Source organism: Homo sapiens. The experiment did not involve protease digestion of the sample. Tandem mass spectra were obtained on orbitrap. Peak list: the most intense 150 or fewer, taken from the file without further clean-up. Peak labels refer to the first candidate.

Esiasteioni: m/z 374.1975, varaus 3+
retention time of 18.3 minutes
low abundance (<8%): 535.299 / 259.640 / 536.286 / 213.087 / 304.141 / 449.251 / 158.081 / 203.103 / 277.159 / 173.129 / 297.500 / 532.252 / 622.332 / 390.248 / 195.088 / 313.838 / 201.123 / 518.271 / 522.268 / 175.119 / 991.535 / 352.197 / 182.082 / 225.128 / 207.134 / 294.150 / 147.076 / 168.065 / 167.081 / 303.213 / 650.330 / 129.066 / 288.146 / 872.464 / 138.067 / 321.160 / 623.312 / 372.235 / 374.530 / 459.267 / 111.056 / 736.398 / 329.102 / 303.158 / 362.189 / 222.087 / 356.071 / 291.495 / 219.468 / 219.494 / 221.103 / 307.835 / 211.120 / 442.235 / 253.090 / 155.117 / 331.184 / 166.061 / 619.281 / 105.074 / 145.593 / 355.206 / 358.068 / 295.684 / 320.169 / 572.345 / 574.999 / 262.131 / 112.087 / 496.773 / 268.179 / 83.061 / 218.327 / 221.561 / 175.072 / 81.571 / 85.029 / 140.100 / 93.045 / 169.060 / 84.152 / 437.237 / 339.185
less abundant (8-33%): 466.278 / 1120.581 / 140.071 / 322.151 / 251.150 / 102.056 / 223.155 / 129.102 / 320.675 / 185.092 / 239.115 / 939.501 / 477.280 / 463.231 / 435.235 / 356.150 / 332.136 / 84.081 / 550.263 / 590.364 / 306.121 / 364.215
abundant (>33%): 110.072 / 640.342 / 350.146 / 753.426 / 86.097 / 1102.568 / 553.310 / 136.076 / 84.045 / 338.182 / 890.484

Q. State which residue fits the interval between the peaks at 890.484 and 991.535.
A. gap=101.051; residue=threonine (T); residue mass=101.048

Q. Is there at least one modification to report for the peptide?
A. No modifications to list.

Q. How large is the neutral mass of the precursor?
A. Neutral mass = 3 × (m/z − 1.00728) = 1119.571 Da.

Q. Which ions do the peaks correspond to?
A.
imm. E-H2O	84.045
imm. K-NH3	84.081
imm. L/I	86.097
a1	102.056
imm. H	110.072
imm. R-NH3	112.087
imm. Y	136.076
SS-CO internal	147.076
LS-CO internal	173.129
SS internal	175.072
y1	182.082
LS internal	201.123
a2	203.103
TH-CO internal	211.120
b2-H2O	213.087
TH-H2O internal	221.103
HL-CO internal	223.155
y3-NH3^2	225.128
TH internal	239.115
HL internal	251.150
y4^2	277.159
y7^3	297.500
y5^2	320.675
y2-NH3	321.160
y8^3	331.184
y2	338.182
y2 13C	339.185
b3-H2O	350.146
THL internal	352.197
SKR internal	372.235
y7-NH3^2	437.237
y3-NH3	449.251
SSKR internal	459.267
b4-H2O	463.231
y3	466.278
y4-H2O	535.299
y4-NH3	536.286
b5-H2O	550.263
y4	553.310
y5-H2O	622.332
y5-NH3	623.312
y5	640.342
y6-NH3	736.398
y6	753.426
y7	890.484
b8	939.501
y8	991.535
precursor	1120.581

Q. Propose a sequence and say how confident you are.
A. ETHLSSKRY
Match confidence: very high